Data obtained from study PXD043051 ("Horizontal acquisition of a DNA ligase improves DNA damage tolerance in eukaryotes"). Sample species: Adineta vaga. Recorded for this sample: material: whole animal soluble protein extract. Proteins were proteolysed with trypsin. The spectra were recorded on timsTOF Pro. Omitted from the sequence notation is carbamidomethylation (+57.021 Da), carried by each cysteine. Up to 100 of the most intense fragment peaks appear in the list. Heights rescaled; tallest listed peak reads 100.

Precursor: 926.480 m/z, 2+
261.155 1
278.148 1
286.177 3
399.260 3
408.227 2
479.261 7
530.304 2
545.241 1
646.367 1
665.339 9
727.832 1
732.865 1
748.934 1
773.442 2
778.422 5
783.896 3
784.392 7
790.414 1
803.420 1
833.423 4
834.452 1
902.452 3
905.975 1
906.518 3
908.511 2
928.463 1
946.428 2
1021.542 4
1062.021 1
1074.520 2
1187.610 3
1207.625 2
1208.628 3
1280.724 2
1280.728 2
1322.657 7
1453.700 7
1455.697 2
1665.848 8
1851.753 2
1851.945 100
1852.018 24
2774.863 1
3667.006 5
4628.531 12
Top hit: SVVLMDWDKIWAFNK (confident, 99%)
Modified residues: none
Chemical formula: C88H130N20O22S
Calculated monoisotopic mass: 1850.9389 Da
Share of listed intensity explained: 69%
Bond coverage: 12 of 14
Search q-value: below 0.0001
Precursor neutral mass: 1850.945 Da
Order not fixed by the main ion series: S1-V2, N14-K15
Fragment assignments: 261.155 = y2, 286.177 = b3, 399.260 = b4, 408.227 = y3, 479.261 = y4, 530.304 = b5, 665.339 = y5, 778.422 = y6, 783.896 = y12^2, 833.423 = y13^2, 906.518 = y7, 946.428 = b8, 1021.542 = y8, 1074.520 = b9, 1187.610 = b10, 1207.625 = y9, 1322.657 = y10, 1453.700 = y11, 1665.848 = y13, 1851.945 = p